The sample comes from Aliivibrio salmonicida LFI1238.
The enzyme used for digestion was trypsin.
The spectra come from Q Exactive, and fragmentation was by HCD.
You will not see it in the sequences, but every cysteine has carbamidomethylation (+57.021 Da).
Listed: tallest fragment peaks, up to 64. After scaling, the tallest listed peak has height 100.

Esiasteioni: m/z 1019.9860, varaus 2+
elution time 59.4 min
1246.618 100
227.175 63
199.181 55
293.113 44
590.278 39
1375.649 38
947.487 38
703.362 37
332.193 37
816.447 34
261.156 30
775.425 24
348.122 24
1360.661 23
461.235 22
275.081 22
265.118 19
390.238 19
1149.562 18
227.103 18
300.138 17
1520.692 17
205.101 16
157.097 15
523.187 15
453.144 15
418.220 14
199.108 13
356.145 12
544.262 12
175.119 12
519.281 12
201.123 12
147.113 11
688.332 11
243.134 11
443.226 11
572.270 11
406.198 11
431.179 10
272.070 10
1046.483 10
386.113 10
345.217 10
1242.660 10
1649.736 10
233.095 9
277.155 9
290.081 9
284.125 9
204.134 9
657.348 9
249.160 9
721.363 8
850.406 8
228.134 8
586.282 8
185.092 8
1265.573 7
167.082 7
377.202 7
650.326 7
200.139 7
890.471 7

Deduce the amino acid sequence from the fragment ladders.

Converting the precursor at m/z 1019.9860 (2+) to neutral mass gives 2037.957 Da.

y ladder from the C-terminus, baseline water + proton = 19.018:
y1 147.113: +128.095 = K
y2 204.134: +57.021 = G
y3 261.156: +57.022 = G
y4 332.193: +71.037 = A
y5 461.235: +129.042 = E
y6 590.278: +129.043 = E
y7 703.362: +113.084 = L/I
y8 816.447: +113.085 = L/I
y9 947.487: +131.040 = M
y11 1149.562: +202.075 = possibly A + M, or D + S (order not shown)
y12 1246.618: +97.056 = P
y13 1360.661: +114.043 = N
y14 1520.692: +160.031 = C(+57.02)
y15 1649.736: +129.044 = E
From the end of the y ladder to the whole peptide (MH+): 389.23 = a gap (residues unknown)

b series, read from the N-terminus, starting from a proton (1.007):
b2 227.175: +226.168 = maybe L/I + L/I
b3 390.238: +163.063 = Y
b4 519.281: +129.043 = E

Together the steps give <226.168>YECNP<202.075>MLLEEAGGK, with each open stretch written as its mass. L is written for L/I.

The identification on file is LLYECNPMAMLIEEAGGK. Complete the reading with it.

The gap of 226.168 is LL, calculated 226.168.
The gap of 202.075 is MA, calculated 202.078.
The peptide's calculated mass is 2037.957 Da.

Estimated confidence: high
Interpreted peaks: y1 (147.113), y2 (204.134), y3 (261.156), y4 (332.193), y5 (461.235), y6 (590.278), y7 (703.362), y8 (816.447), y9 (947.487), y11 (1149.562), y12 (1246.618), y13 (1360.661), y14 (1520.692), y15 (1649.736), b2 (227.175), b3 (390.238), b4 (519.281), y5-H2O (443.226), y6-H2O (572.270), a2 (199.181), int IE (243.134), int LY-CO (249.160), int YE-CO (265.118), int EC-H2O (272.070), int CN (275.081), int LY (277.155), int EC (290.081), int YE (293.113), int PMA (300.138), int LYE (406.198), int PMAM (431.179), int YEC (453.144), int PMAML (544.262), int PMAMLI (657.348)